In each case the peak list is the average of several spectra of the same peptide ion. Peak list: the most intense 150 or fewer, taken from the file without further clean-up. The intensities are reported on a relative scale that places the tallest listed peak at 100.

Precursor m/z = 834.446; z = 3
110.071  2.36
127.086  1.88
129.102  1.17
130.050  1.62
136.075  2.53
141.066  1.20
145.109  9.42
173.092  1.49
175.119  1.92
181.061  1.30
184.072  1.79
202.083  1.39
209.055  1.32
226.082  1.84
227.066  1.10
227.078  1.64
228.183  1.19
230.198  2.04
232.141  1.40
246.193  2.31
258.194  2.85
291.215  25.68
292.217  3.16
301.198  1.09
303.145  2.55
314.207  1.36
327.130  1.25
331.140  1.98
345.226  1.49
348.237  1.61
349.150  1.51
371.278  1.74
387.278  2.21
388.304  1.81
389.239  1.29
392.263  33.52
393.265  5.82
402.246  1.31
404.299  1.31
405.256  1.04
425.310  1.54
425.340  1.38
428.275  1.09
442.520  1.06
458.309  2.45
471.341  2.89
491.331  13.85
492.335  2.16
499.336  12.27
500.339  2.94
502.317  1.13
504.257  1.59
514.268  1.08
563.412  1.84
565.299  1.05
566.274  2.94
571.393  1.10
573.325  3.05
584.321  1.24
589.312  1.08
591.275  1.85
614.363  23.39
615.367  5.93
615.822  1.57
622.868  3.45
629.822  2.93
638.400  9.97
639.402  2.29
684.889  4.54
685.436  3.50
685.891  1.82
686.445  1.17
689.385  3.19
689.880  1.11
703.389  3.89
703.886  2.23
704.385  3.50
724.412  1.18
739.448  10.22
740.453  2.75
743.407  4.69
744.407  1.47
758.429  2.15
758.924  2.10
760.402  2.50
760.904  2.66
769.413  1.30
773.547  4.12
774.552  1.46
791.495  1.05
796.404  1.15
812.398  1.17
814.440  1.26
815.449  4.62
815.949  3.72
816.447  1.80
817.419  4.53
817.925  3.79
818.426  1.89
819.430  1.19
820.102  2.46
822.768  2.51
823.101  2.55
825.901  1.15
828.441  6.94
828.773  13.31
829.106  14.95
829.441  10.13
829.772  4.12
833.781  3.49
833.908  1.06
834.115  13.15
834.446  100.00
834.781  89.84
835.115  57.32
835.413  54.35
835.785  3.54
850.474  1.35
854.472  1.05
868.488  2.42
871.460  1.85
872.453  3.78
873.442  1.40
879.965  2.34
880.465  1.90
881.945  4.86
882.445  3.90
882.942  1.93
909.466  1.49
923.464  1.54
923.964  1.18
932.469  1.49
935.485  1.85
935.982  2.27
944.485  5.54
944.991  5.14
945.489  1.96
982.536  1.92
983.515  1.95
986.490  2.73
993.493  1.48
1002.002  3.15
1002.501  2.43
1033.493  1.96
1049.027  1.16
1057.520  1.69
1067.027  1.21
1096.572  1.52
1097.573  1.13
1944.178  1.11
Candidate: (itraq4)-LLQDEENFK(itraq4)NNETFVTK(itraq4)
Chance of being right: 99%
Other contenders: none close
Molecular formula: C103[13C]9H177N26[15N]3O35 | Intensity explained: 74% | Bond coverage: 16 of 16 | Stretches of unproven order: none
Fragment ions: 145.109 is cleaved tag, 230.198 is a1, 258.194 is b1, 291.215 is y1, 292.217 is y1 iso1, 371.278 is b2, 392.263 is y2, 393.265 is y2 iso1, 471.341 is a3, 491.331 is y3, 492.335 is y3 iso1, 499.336 is b3, 500.339 is b3 iso1, 614.363 is b4, 615.367 is b4 iso1, 638.400 is y4, 639.402 is y4 iso1, 684.889 is y9^2, 703.389 is b9^2, 703.886 is b9^2 iso1, 704.385 is b9^2 iso2, 739.448 is y5, 740.453 is y5 iso1, 743.407 is b5, 744.407 is b5 iso1, 758.429 is y10^2, 758.924 is y10^2 iso1, 760.402 is b10^2, 760.904 is b10^2 iso1, 815.449 is y11^2, 815.949 is y11^2 iso1, 816.447 is y11^2 iso2, 817.419 is b11^2, 817.925 is b11^2 iso1, 818.426 is b11^2 iso2, 828.441 is parent-18^3, 828.773 is parent-17^3, 829.106 is parent-17^3 iso1, 829.441 is parent-17^3 iso2, 829.772 is parent-17^3 iso3, 834.446 is parent^3, 834.781 is parent^3 iso1, 835.115 is parent^3 iso2, 850.474 is y6-18, 868.488 is y6, 871.460 is y12-17^2, 872.453 is b6, 873.442 is b6 iso1, 879.965 is y12^2, 880.465 is y12^2 iso1, 881.945 is b12^2, 882.445 is b12^2 iso1, 882.942 is b12^2 iso2, 923.464 is b13-18^2, 923.964 is b13-18^2 iso1, 932.469 is b13^2, 935.485 is y13-18^2, 935.982 is y13-18^2 iso1, 944.485 is y13^2, 944.991 is y13^2 iso1, 945.489 is y13^2 iso2, 982.536 is y7, 986.490 is b7, 993.493 is y14-17^2, 1002.002 is y14^2, 1002.501 is y14^2 iso1, 1057.520 is y15-17^2, 1096.572 is y8, 1097.573 is y8 iso1

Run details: The sample originates from Plasmodium falciparum. Fragmented using HCD.